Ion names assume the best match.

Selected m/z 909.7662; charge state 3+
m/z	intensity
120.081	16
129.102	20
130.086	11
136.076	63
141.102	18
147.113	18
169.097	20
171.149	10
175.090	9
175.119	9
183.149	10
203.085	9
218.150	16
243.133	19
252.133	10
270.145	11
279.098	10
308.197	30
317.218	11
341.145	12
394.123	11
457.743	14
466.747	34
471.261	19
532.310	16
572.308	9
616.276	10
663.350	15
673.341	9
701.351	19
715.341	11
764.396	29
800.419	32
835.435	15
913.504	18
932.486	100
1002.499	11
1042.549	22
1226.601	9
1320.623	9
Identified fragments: 147.113 = y1 +K, 218.150 = y2 +A, 317.218 = y3 +V, 532.310 = y5 +SQ, 663.350 = y6 +M, 764.396 = y7 +T, 835.435 = y8 +A, 932.486 = y9 +P, 466.747 = y9^2, 203.085 = b2 +MA, 673.341 = b6, 1002.499 = b9 +TEV, 129.102 = y1-18, 130.086 = y1-17, 457.743 = y9-18^2, 175.090 = a2, 141.102 = int AP-28, 169.097 = int AP, 243.133 = int LE, 252.133 = int TPA-18, 270.145 = int TPA, 279.098 = int YD, 308.197 = int PPI, 394.123 = int YDD, 471.261 = int PPIY, 572.308 = int PPIYT, 616.276 = int PATMSQ, 701.351 = int PPIYTE, 136.076 = immonium Y
Top hit: MAPPIYTEVLEYDDGTPATMSQVAK, probability 99%
Modifications: none | Theoretical neutral mass: 2726.2819 Da | Error: -1.9 ppm | Intensity explained: 79% | Source protein: Cytochrome c1, heme protein, mitochondrial (Cyc1, Q9D0M3) | Protein positions: 244-268 | Protein's organism: Mus musculus | Neutral mass: 2726.277 Da | Termini: one end was not made by the enzyme | Residues whose order the peaks leave open: M1-A2, P3-Y6, T7-V9, L10-T16, S21-Q22

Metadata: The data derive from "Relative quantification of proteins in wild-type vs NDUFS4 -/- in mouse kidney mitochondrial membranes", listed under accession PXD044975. The sample under study is from Mus musculus. Sample details: material: kidney mitochondrial membranes; genotype: wild type; health: healthy; time: age 4-5 weeks. Digestion: trypsin. The mass spectrometer used was Q Exactive HF, with HCD as the fragmentation method.